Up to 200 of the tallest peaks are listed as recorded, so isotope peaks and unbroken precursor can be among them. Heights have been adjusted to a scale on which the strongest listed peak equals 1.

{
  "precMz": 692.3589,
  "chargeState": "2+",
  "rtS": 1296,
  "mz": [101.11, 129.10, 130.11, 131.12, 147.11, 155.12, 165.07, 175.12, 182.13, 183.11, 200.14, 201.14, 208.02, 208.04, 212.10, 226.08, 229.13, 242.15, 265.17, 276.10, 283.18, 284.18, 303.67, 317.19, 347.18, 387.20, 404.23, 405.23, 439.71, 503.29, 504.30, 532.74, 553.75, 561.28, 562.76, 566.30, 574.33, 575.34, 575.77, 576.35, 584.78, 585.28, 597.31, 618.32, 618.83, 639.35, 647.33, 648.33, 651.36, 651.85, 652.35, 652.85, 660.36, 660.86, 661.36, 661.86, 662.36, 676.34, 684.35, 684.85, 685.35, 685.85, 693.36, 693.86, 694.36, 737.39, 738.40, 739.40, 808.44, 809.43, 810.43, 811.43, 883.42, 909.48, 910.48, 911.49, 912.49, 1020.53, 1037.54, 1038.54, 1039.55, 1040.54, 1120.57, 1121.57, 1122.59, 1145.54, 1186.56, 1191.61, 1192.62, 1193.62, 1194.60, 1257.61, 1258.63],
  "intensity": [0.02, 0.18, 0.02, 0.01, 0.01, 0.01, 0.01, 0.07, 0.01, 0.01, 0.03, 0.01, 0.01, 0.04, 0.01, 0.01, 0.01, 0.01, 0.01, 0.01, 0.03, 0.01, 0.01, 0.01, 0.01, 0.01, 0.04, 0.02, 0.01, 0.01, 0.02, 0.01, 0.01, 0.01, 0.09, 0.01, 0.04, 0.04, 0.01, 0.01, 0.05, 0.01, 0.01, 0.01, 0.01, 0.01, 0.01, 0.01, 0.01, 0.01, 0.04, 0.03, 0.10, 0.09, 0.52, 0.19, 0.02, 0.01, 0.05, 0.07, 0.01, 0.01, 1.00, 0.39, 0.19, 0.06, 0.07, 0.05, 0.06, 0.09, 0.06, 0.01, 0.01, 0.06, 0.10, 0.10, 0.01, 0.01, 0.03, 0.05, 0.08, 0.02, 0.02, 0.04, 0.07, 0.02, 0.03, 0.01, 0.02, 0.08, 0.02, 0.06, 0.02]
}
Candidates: {"KAM[+15.9949]QTAYAVSAAR": "99%"}
Formula: C58H98N18O19S
Calculated mass: 1382.6976 Da
Share of listed intensity explained: 15%
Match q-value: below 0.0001
Precursor neutral mass: 1382.703 Da
Residues whose order the peaks leave open: K1-A2
Peak annotations: 101.11 -> a1+, 175.12 -> y1+, 182.13 -> b2-H2O+, 183.11 -> b2-NH3+, 200.14 -> b2+, 201.14 -> b2+ isotope, 229.13 -> y2-NH3+, 283.18 -> b3-CH4SO+, 284.18 -> b3-CH4SO+ isotope, 317.19 -> y3+, 347.18 -> b3+, 387.20 -> y4-NH3+, 404.23 -> y4+, 405.23 -> y4+ isotope, 503.29 -> y5+, 574.33 -> y6+, 660.36 -> precursor-CH4SO++, 660.86 -> precursor-CH4SO++ isotope, 737.39 -> y7+, 808.44 -> y8+, 909.48 -> y9+, 1037.54 -> y10+, 1191.61 -> y12-CH4SO+

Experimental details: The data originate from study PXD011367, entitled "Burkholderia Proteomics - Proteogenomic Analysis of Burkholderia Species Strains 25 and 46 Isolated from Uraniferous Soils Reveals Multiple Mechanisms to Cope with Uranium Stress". Sample source (organism): Burkholderia sp. H5.7(2011). Recorded for this sample: strain: SRS-46; genome: SAMN08567954; material: cells; treatment: uranyl nitrate; dose: 1000 µM uranium; time: 1 day; medium: 4 M medium with 0.04% yeast extract. Digestion protease: trypsin. The instrument used was Q Exactive.